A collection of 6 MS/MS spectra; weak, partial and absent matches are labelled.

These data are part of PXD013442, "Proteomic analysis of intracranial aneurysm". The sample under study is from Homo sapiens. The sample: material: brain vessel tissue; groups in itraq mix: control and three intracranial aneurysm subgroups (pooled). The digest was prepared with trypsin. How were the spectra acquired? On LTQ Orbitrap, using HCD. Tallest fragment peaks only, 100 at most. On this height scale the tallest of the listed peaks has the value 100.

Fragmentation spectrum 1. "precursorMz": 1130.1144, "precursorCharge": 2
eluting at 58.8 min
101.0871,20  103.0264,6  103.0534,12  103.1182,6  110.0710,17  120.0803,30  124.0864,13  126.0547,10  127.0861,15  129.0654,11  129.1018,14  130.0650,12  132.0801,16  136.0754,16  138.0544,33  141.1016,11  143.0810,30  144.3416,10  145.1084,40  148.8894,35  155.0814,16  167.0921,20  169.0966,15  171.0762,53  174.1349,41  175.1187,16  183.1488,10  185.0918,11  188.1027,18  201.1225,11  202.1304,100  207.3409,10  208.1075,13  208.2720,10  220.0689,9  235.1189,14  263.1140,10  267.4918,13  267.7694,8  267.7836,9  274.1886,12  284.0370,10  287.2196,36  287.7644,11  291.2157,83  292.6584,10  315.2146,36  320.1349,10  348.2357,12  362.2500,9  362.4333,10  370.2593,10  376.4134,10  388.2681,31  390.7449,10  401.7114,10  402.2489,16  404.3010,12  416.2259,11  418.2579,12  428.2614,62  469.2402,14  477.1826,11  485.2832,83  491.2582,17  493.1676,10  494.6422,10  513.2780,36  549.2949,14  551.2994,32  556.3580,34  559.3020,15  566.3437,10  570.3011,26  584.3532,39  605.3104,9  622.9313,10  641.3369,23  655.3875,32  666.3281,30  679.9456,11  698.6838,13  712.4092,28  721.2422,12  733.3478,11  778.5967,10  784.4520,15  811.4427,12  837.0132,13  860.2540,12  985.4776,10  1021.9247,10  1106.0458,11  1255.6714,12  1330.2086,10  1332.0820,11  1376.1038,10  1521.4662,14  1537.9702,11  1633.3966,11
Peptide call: (itraq4)-GLP(ox)GVAGAVGEP(ox)GPLGIAGPP(ox)GAR
ID confidence: 70%
Close rivals: none in contention
Assigned peaks: 145.1084 -> intact tag; 174.1349 -> a1; 175.1187 -> y1; 202.1304 -> b1; 287.2196 -> a2; 315.2146 -> b2; 416.2259 -> y4; 428.2614 -> b3; 469.2402 -> internal P(ox)GVAGA; 485.2832 -> b4; 513.2780 -> y5; 556.3580 -> a5; 566.3437 -> b5-H2O; 570.3011 -> y6; 584.3532 -> b5; 641.3369 -> y7; 655.3875 -> b6; 712.4092 -> b7; 811.4427 -> y9

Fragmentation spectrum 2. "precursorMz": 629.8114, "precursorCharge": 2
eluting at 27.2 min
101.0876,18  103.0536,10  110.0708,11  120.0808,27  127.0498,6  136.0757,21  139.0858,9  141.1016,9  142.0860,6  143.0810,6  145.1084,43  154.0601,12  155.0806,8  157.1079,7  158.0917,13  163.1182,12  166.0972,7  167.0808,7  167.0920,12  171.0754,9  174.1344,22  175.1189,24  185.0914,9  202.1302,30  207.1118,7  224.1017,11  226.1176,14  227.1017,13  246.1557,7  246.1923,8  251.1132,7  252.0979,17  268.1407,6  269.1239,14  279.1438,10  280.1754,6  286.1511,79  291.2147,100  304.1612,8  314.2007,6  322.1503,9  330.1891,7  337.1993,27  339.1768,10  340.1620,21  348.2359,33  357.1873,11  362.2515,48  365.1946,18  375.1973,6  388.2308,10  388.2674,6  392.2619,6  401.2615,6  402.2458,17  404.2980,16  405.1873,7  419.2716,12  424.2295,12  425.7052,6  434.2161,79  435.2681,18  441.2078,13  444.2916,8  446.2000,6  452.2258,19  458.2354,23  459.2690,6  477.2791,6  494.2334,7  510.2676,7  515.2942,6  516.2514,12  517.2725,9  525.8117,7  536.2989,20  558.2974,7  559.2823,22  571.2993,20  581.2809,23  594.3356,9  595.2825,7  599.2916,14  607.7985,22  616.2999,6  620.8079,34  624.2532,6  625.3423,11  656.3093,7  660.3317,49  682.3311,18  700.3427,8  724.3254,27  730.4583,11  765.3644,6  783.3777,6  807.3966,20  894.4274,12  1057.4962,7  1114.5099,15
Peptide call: no confident match

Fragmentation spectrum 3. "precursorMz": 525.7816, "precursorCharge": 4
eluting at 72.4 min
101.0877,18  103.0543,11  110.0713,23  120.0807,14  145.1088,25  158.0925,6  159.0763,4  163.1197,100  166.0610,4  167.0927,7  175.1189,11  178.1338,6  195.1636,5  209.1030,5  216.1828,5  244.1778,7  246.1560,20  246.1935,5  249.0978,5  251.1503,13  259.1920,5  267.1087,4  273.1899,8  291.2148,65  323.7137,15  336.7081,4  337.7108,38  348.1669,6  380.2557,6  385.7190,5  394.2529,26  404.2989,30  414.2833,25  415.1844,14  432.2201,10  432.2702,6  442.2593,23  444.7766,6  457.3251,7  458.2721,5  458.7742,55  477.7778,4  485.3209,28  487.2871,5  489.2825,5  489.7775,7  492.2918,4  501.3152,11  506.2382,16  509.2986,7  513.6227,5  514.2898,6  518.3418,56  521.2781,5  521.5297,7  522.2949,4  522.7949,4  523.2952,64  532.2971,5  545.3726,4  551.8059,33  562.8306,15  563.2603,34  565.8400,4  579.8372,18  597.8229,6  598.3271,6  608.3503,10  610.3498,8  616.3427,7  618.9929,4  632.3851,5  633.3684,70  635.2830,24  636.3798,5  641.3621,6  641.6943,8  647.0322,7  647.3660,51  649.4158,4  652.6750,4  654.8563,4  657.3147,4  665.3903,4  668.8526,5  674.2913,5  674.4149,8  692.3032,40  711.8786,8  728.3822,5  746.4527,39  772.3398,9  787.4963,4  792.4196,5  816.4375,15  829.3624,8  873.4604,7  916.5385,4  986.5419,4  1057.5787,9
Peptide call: (itraq4)-K(itraq4)QELEEILHEME(cam)AR
ID confidence: 60%
Close rivals: (itraq4)-K(itraq4)QELEEILHE(cam)MEAR, probability 5%; (itraq4)-K(itraq4)QELEEILH(cam)EMEAR, probability 5%
The site of the modification is ambiguous.
Assigned peaks for the leading candidate: 110.0713 -> H immonium; 145.1088 -> intact tag; 158.0925 -> y1-NH3; 175.1189 -> y1; 246.1560 -> y2; 273.1899 -> b2^2; 337.7108 -> b3^2; 394.2529 -> b4^2; 415.1844 -> y6^2; 432.2201 -> y3; 458.7742 -> b5^2; 514.2898 -> b6-H2O^2; 521.2781 -> prec-H2O^4; 521.5297 -> prec-NH3^4; 523.2952 -> b6^2; 545.3726 -> b2; 563.2603 -> y4; 579.8372 -> b7^2; 618.9929 -> b12^3; 636.3798 -> b8^2; 657.3147 -> y10^2; 674.2913 -> y5-H2O; 674.4149 -> b3; 692.3032 -> y5; 787.4963 -> b4; 829.3624 -> y6; 916.5385 -> b5

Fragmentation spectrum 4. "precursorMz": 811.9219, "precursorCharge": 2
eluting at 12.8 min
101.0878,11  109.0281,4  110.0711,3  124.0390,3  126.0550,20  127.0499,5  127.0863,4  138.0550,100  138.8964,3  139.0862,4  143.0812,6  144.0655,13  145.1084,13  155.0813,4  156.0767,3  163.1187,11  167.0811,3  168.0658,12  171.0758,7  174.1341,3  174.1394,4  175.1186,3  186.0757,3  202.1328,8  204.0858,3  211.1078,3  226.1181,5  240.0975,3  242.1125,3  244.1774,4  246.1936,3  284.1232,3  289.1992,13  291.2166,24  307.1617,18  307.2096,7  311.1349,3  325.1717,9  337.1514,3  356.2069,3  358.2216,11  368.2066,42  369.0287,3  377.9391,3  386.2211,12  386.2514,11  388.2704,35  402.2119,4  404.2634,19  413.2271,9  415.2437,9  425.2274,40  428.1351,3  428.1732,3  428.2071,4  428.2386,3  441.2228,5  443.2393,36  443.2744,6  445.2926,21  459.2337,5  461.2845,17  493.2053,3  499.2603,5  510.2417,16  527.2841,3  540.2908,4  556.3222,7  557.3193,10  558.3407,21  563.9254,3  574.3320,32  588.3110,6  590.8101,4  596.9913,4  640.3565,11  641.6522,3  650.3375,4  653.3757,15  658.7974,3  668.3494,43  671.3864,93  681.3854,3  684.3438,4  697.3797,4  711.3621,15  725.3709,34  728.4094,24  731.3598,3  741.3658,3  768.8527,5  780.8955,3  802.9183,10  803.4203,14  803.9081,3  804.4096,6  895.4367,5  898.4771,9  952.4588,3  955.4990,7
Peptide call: (itraq4)-GPSGPQGP(ox)GGPP(ox)GP(ox)K(itraq4)
ID confidence: 75%
Close rivals: none in contention
Assigned peaks: 127.0863 -> internal GP-CO; 143.0812 -> internal GP(ox)-CO; 145.1084 -> intact tag; 155.0813 -> internal GP; 171.0758 -> internal GP(ox); 174.1341 -> a1; 202.1328 -> b1; 211.1078 -> internal PP(ox); 226.1181 -> internal PQ; 242.1125 -> internal PSG; 284.1232 -> internal P(ox)GP(ox); 291.2166 -> y1; 358.2216 -> a3; 368.2066 -> b3-H2O; 386.2211 -> b3; 386.2514 -> y2-H2O; 404.2634 -> y2; 415.2437 -> a4; 425.2274 -> b4-H2O; 443.2393 -> b4; 443.2744 -> y3-H2O; 461.2845 -> y3; 540.2908 -> b5; 556.3222 -> y4-H2O; 574.3320 -> y4; 590.8101 -> y11^2; 640.3565 -> a6; 650.3375 -> b6-H2O; 668.3494 -> b6; 671.3864 -> y5; 697.3797 -> a7; 711.3621 -> y14^2; 725.3709 -> b7; 728.4094 -> y6; 802.9183 -> prec-H2O^2; 803.4203 -> prec-H2O^2 iso1; 895.4367 -> b9; 898.4771 -> y8; 952.4588 -> b10; 955.4990 -> y9

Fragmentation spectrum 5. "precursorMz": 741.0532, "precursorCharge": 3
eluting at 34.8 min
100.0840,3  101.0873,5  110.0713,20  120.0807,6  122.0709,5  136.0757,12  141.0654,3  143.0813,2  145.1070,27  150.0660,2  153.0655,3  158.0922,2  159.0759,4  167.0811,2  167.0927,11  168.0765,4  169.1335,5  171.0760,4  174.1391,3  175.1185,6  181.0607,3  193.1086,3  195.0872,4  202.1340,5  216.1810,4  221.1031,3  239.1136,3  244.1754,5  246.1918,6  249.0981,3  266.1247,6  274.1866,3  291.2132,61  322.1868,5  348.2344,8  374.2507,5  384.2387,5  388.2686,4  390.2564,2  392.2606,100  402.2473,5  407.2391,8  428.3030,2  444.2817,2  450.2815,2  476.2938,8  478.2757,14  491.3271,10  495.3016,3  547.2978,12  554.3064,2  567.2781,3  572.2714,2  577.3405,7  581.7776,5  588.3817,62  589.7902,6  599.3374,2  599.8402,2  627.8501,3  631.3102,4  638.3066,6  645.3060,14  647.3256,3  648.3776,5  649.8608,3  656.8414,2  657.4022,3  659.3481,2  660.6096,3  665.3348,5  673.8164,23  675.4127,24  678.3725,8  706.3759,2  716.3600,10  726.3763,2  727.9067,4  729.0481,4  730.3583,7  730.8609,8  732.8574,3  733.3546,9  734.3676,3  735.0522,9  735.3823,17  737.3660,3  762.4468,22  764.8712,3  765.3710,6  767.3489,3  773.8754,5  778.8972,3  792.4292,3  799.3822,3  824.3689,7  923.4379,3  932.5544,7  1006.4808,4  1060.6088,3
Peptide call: (itraq4)-VYAC(cam)E(cam)VTHQGLSSPVTK(itraq4)
ID confidence: 60%
Close rivals: none in contention
Assigned peaks: 110.0713 -> H immonium; 136.0757 -> Y immonium; 145.1070 -> intact tag; 216.1810 -> a1; 221.1031 -> internal TH-H2O; 239.1136 -> internal TH; 244.1754 -> b1; 266.1247 -> internal HQ; 274.1866 -> y1-NH3; 291.2132 -> y1; 374.2507 -> y2-H2O; 392.2606 -> y2; 407.2391 -> b2; 450.2815 -> a3; 478.2757 -> b3; 491.3271 -> y3; 572.2714 -> b8-H2O^2; 588.3817 -> y4; 599.3374 -> y10^2; 599.8402 -> y10^2 iso1; 638.3066 -> b4; 645.3060 -> b9^2; 649.8608 -> y11^2; 657.4022 -> y5-H2O; 673.8164 -> b10^2; 675.4127 -> y5; 730.3583 -> b11^2; 730.8609 -> b11^2 iso1; 735.0522 -> prec-H2O^3; 735.3823 -> prec-NH3^3; 762.4468 -> y6; 764.8712 -> b12-H2O^2; 773.8754 -> b12^2; 792.4292 -> y13^2; 824.3689 -> b5; 923.4379 -> b6; 932.5544 -> y8; 1006.4808 -> b7-H2O; 1060.6088 -> y9

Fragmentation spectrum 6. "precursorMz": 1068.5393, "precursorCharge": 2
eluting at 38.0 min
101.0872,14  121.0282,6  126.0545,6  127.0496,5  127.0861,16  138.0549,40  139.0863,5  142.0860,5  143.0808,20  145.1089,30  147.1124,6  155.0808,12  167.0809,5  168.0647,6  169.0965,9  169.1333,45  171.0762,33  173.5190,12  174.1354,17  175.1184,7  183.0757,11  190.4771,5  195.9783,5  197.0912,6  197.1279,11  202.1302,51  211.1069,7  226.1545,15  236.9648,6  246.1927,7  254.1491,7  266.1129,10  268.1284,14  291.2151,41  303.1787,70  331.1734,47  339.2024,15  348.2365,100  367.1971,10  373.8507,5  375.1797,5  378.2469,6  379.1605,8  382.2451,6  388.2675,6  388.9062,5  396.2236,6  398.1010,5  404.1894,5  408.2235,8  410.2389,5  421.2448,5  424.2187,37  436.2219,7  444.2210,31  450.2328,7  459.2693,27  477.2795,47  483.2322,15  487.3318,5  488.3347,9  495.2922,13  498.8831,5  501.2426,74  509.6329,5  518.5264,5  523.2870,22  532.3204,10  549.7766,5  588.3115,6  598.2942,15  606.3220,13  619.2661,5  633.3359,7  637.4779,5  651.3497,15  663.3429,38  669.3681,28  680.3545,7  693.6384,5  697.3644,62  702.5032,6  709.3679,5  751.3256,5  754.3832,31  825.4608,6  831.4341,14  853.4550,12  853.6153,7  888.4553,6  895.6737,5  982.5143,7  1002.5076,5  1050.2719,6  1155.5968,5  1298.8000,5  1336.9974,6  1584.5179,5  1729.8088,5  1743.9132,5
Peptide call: (itraq4)-GEP(ox)GPVGVQGPP(ox)GPAGEEGK(itraq4)
ID confidence: 70%
Close rivals: none in contention
Assigned peaks: 127.0861 -> internal GP-CO; 143.0808 -> internal P(ox)G-CO; 145.1089 -> intact tag; 155.0808 -> internal GP; 169.0965 -> internal PA; 169.1333 -> internal PV-CO; 171.0762 -> internal P(ox)G; 174.1354 -> a1; 197.1279 -> internal PV; 202.1302 -> b1; 211.1069 -> internal PP(ox); 254.1491 -> internal GPV; 268.1284 -> internal P(ox)GP; 291.2151 -> y1; 303.1787 -> a2; 331.1734 -> b2; 348.2365 -> y2; 367.1971 -> internal P(ox)GPV; 424.2187 -> internal P(ox)GPVG; 436.2219 -> internal PP(ox)GPA; 444.2210 -> b3; 459.2693 -> y3-H2O; 477.2795 -> y3; 483.2322 -> b4-H2O; 501.2426 -> b4; 523.2870 -> internal P(ox)GPVGV; 549.7766 -> y10^2; 588.3115 -> y4-H2O; 598.2942 -> b5; 606.3220 -> y4; 663.3429 -> y5; 669.3681 -> a6; 697.3644 -> b6; 754.3832 -> b7; 825.4608 -> a8; 831.4341 -> y7; 853.4550 -> b8; 888.4553 -> y8